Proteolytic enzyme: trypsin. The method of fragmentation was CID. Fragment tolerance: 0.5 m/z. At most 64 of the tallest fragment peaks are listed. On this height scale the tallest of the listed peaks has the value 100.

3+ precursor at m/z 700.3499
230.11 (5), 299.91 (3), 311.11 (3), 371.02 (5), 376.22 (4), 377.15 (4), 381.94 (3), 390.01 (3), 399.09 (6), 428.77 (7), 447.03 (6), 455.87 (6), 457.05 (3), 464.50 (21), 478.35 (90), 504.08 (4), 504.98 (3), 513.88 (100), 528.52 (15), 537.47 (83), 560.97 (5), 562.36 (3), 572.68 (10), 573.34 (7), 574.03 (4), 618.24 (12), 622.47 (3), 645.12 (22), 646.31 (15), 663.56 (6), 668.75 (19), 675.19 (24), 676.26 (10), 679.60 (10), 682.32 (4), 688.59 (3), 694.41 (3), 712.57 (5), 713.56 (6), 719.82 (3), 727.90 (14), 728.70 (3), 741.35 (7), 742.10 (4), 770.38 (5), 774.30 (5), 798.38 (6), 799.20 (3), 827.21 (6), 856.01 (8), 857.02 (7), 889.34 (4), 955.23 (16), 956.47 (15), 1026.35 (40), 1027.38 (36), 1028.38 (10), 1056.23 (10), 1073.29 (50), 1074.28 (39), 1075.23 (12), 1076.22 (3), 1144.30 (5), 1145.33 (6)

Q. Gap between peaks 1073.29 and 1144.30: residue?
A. The distance between the peaks is 71.01, which fits the residue mass of alanine (A), 71.04.

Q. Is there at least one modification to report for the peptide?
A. Modified: yes (a TMT 6/10/11-plex tag on the N-terminus).

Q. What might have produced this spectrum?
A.
* [+229.1629]-TDGAAPNVAPSDVGGGGGTNR - very high, 99%

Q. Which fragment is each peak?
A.
390.01,y3
447.03,y4
478.35,b8++
504.08,y5
513.88,b9++
528.52,y12-NH3++ or y12-H2O++
537.47,y12++
560.97,y6
562.36,b10++
572.68,y13++
574.03,b4
618.24,y7
645.12,b5
675.19,y8
676.26,y8 M+1
679.60,y15++
727.90,y16++
741.35,b14++
774.30,y9
889.34,y10
955.23,b8
1026.35,b9
1056.23,y12-NH3
1073.29,y12
1074.28,y12 M+1
1144.30,y13

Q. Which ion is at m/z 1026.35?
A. m/z 1026.35 is assigned as b9, that is, the first 9 residues (TDGAAPNVA), charge 1+.

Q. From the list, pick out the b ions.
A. b4, b5, b8, b9, b10 and b14.

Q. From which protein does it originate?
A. Contactin-1 (Cntn1, P12960, Mus musculus), residues 703 to 723.